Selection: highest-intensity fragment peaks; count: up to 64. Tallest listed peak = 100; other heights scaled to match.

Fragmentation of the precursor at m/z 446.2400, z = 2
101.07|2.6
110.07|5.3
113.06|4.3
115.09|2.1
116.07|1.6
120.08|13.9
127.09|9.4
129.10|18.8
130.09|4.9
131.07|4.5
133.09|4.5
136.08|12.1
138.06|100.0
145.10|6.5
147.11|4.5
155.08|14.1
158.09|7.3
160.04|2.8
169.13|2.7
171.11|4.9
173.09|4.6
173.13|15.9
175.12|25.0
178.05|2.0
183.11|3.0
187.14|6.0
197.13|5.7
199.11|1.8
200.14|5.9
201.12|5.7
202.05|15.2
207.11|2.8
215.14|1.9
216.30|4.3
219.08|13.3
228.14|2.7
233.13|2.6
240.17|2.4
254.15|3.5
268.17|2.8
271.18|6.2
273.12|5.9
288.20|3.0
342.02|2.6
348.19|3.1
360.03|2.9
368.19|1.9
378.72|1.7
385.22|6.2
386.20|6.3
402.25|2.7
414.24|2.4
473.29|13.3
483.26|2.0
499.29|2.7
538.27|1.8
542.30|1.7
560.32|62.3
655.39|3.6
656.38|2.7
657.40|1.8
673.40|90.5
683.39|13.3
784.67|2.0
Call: AM[+15.9949]LSANIR
Match confidence: confident
Mass error: +1.2 ppm; Precursor neutral mass: 890.465 Da
Fragment assignments: b2-CH4SO = 155.08, y1-NH3 = 158.09, y1 = 175.12, b2 = 219.08, b3-CH4SO = 268.17, y2-NH3 = 271.18, internal-SAN = 273.12, y2 = 288.20, y3-NH3 = 385.22, internal-LSAN = 386.20, y3 = 402.25, precursor-CH4SO++ = 414.24, y4 = 473.29, y5-H2O = 542.30, y5 = 560.32, y6-H2O = 655.39, y6 = 673.40

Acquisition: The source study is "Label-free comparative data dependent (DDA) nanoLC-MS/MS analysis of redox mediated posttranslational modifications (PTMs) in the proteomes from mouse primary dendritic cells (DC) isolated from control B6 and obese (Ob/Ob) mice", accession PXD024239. Origin (species): Mus musculus. Digestion enzyme: trypsin. Mass spectrometer: Q Exactive HF.